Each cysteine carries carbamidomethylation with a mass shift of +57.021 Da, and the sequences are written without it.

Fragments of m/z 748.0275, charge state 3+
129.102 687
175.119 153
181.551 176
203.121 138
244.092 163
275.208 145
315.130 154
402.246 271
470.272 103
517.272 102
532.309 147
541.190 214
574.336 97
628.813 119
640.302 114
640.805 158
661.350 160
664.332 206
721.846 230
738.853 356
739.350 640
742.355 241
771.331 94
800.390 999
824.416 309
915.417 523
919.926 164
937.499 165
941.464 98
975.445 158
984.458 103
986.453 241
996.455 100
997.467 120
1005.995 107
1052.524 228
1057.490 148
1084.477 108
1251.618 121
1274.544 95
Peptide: KFQGIKHECQAN[+0.9840]GPEDLNR
Confidence: 99%
Modified residues: deamidation on N12
Precursor error: +0.4 ppm
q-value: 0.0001
Taxon: Homo sapiens
Order not fixed by the main ion series: F2-Q3, G4-I5, K6-E8, C9-Q10, G13-E15, L17-N18
Peak labels: 800.390 y7+ | 915.417 y8+ | 402.246 y3+ | 742.355 parent-NH3+++ | 986.453 y9+ | 721.846 b12++ | 664.332 b11++ | 919.926 y16++ | 244.092 int. AN[+0.9840]G | 975.445 y17-NH3++ | 315.130 int. QAN[+0.9840] | 175.119 y1+ | 1057.490 y18++ | 628.813 b10++ | 517.272 y4+ | 574.336 b5+ | 1274.544 y11+

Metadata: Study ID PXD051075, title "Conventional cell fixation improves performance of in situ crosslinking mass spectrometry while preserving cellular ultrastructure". Species in the dataset: Escherichia coli and Homo sapiens. The study tests whether pre-fixing cells with 4% formaldehyde, optionally followed by Triton X-100 permeabilization, preserves cell structure and improves in situ protein labeling and crosslinking for crosslinking mass spectrometry. These runs are monovalent NHS-ester labeling experiments in A549 lung carcinoma cells, comparing live cells with formaldehyde-fixed and fixed plus permeabilized cells, to measure the percent of the proteome labeled. Sample conditions: strain: A549; material: cells; treatment: no fixation; dose: 1 mM labeling reagent; time: 30 min labeling; medium: Ham's F-12K with 10% FBS. Proteins were proteolysed with trypsin. MS2 spectra: HCD, acquired on Orbitrap Eclipse.